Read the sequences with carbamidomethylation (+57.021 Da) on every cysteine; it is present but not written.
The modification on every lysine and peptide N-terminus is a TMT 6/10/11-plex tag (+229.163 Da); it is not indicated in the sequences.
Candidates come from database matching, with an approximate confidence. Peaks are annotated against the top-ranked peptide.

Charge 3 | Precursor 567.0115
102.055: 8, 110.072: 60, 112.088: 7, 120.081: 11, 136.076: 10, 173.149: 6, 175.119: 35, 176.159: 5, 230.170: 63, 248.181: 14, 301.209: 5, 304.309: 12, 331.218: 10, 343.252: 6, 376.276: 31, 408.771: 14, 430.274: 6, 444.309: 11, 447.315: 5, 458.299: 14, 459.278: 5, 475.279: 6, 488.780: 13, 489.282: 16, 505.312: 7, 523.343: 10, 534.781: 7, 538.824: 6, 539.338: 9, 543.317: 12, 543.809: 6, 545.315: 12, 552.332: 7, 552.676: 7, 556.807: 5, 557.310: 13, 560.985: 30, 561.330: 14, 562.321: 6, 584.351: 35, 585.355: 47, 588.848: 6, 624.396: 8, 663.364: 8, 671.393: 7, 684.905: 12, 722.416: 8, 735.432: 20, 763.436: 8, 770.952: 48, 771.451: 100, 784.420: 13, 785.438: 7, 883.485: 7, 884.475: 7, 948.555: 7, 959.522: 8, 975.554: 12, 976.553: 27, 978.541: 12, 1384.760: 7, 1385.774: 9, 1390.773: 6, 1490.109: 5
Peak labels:
120.081: imm(F)
230.170: cleaved tag
331.218: b1
376.276: y1
408.771: b3++
458.299: b4++
459.278: b2
523.343: y2
561.330: precursor-NH3+++
588.848: b6++
624.396: y3
684.905: y7++
784.420: y4
883.485: y5
Best candidate: TQKVCTFK
Confidence: 99%
Elemental formula: C68[13C]12H134N15[15N]3O19S
Theoretical neutral mass: 1698.0107 Da
Intensity explained: 23%
Cleavages seen: 7 of 7
Organism: Rattus norvegicus
Neutral mass: 1698.013 Da
Termini: one end was not made by the enzyme
Order taken from the database: none

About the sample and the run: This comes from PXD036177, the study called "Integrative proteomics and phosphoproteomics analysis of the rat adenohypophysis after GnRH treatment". Material from Rattus norvegicus was analysed. Experimental condition: material: adenohypophysis; multiplexed conditions: negative control and GnRH (gonadorelin) treated. Digested with trypsin. Which instrument and fragmentation? Q Exactive HF and HCD.